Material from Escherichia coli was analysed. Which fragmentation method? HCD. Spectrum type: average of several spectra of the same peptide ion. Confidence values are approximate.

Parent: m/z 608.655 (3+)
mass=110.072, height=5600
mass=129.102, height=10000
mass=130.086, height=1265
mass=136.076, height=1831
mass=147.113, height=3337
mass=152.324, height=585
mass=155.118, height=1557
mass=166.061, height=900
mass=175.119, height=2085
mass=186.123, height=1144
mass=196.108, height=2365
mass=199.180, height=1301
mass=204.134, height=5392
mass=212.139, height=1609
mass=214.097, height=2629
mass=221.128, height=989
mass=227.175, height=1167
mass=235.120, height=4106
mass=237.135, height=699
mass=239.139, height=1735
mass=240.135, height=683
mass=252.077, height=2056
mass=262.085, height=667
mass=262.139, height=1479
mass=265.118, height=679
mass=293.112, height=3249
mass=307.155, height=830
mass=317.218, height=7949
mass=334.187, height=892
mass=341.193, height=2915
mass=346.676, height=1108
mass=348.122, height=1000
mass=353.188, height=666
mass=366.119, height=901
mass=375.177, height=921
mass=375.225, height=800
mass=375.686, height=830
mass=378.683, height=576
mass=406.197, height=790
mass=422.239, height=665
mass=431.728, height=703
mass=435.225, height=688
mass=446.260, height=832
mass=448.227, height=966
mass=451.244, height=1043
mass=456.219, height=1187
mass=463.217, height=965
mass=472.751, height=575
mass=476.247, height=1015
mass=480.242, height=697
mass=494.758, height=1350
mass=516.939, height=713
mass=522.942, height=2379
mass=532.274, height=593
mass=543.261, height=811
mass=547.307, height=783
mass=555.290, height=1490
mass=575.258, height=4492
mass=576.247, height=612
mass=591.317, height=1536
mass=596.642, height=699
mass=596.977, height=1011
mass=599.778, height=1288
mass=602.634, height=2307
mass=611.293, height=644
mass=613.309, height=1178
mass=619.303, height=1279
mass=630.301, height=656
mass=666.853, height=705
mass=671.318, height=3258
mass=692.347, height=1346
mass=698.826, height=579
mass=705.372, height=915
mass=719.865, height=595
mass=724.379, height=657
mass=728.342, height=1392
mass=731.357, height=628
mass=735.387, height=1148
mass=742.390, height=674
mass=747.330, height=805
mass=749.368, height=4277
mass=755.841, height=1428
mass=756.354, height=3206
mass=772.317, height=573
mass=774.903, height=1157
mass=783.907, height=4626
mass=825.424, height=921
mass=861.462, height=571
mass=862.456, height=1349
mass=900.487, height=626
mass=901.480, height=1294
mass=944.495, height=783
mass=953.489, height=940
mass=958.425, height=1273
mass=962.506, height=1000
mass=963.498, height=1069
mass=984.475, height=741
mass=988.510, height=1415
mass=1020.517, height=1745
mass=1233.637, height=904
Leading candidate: TK[Formyl]PHVNVGTIGHVDHGK
ID confidence: 50%
Could also be: T[Formyl]KPHVNVGTIGHVDHGK, probability 30%; [Formyl]-TKPHVNVGTIGHVDHGK, probability 20%
Positional isomers that this scan does not fully resolve.
Annotated peaks (best match): y1 +K = 147.113, y2 +G = 204.134, y3 +H = 341.193, y4 +D = 456.219, y5 +V = 555.290, y6 +H = 692.347, y6^2 = 346.676, y7 +G = 749.368, y8 +I = 862.456, y8^2 = 431.728, y9 +T = 963.498, y10 +G = 1020.517, y12 +NV = 1233.637, y13^2 +V = 666.853, y14^2 +H = 735.387, y15^2 +P = 783.907, y15^3 = 522.942, b5 = 591.317, b6 +N = 705.372, b6^2 = 353.188, b8 +VG = 861.462, b9 +T = 962.506, b14^2 = 742.390, y1-H2O = 129.102, y1-NH3 = 130.086, y2-H2O = 186.123, y7-H2O = 731.357, y15-H2O^2 = 774.903, b2-H2O = 240.135, b9-H2O = 944.495, b9-H2O^2 = 472.751, int. PHV = 334.187, int. PHVN = 448.227, H immonium = 110.072